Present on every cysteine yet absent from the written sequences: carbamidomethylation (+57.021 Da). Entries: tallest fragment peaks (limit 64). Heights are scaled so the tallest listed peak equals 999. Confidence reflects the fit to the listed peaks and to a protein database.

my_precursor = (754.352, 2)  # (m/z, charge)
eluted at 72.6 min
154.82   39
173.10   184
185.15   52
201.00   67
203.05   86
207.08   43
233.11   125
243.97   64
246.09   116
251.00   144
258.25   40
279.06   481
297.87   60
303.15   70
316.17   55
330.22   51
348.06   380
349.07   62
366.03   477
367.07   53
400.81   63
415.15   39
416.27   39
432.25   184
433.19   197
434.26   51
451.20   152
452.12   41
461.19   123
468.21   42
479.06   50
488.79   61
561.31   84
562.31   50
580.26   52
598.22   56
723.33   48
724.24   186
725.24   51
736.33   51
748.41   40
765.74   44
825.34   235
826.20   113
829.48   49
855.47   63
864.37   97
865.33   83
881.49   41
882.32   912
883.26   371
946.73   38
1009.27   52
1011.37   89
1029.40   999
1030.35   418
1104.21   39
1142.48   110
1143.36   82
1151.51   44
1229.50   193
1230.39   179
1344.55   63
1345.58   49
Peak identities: 246.09: y2, 251.00: a2, 279.06: b2, 348.06: b3-H2O, 366.03: b3, 367.07: b3 M+1, 415.15: y4-NH3, 432.25: y4, 451.20: a4, 461.19: b4-H2O, 479.06: b4, 561.31: y5, 598.22: a5, 724.24: y6, 725.24: y6 M+1, 825.34: y7, 826.20: y7 M+1, 864.37: y8-H2O, 882.32: y8, 883.26: y8 M+1, 1011.37: y9-H2O, 1029.40: y9, 1030.35: y9 M+1, 1142.48: y10, 1143.36: y10 M+1, 1229.50: y11, 1230.39: y11 M+1, 1344.55: y12, 1345.58: y12 M+1
Plausible peptides:
* YDSLFGTYEGEVK (99%)
Molecular formula: C69H98N14O24
Monoisotopic mass: 1506.6878 Da
Explained intensity: 75%
Bond coverage: 10 of 12
Measured neutral mass: 1506.689 Da

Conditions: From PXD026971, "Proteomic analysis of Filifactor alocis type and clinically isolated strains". The biological source of the sample is Filifactor alocis. Experimental condition: material: cells; medium: fastidious anaerobe agar; time: 3 days; extract: tryptic digest (PreOmics iST). Proteins were digested with trypsin. Recorded with HCD fragmentation (instrument: Orbitrap Fusion). MS2 resolution: low (0.5 m/z tolerance).